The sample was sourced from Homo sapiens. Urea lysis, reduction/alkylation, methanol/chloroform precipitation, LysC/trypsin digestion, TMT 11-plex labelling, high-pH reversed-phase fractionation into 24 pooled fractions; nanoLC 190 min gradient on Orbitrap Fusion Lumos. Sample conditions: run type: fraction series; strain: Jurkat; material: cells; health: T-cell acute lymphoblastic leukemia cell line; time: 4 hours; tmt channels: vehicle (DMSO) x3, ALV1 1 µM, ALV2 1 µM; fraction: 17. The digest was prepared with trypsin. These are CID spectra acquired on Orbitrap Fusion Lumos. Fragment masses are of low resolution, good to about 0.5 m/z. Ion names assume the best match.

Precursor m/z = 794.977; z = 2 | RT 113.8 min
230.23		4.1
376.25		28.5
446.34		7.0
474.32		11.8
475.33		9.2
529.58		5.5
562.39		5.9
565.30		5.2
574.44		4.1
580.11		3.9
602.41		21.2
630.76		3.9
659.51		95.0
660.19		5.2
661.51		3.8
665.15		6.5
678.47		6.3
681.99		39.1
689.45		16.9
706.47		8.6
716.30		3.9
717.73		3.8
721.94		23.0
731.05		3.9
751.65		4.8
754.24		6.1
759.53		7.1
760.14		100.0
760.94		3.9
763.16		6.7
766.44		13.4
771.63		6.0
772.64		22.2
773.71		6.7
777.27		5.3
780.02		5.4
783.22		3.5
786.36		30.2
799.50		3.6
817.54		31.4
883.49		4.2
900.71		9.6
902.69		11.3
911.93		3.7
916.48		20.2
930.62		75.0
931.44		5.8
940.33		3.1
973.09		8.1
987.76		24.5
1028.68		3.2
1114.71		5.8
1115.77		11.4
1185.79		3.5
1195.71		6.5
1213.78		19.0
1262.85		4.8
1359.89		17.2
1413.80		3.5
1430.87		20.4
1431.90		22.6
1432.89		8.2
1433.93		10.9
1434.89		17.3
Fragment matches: 376.25 -> y1 | 446.34 -> a2 | 474.32 -> b2 | 562.39 -> y3 | 574.44 -> a3 | 602.41 -> b3 | 659.51 -> y4 | 661.51 -> a4 | 689.45 -> b4 | 772.64 -> y5 | 773.71 -> y5+i | 786.36 -> parent-H2O²⁺ | 799.50 -> b5-H2O | 817.54 -> b5 | 900.71 -> y6 | 902.69 -> a6 | 930.62 -> b6 | 931.44 -> b6+i | 987.76 -> y7 | 1114.71 -> b8 | 1115.77 -> y8 | 1185.79 -> a9 | 1195.71 -> b9-H2O | 1213.78 -> b9 | 1262.85 -> y9
Match: [TMT6plex]-PFQSQLPSVK[TMT6plex] (99%)
PTMs: a TMT 6/10/11-plex tag on the N-terminus and a TMT 6/10/11-plex tag on K10
Explained intensity: 52%
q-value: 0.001
Protein: E3 ubiquitin-protein ligase MYCBP2 (MYCBP2, O75592)
Protein positions: 3370-3379
Neutral mass: 1587.939 Da
Residues the ladder does not order: none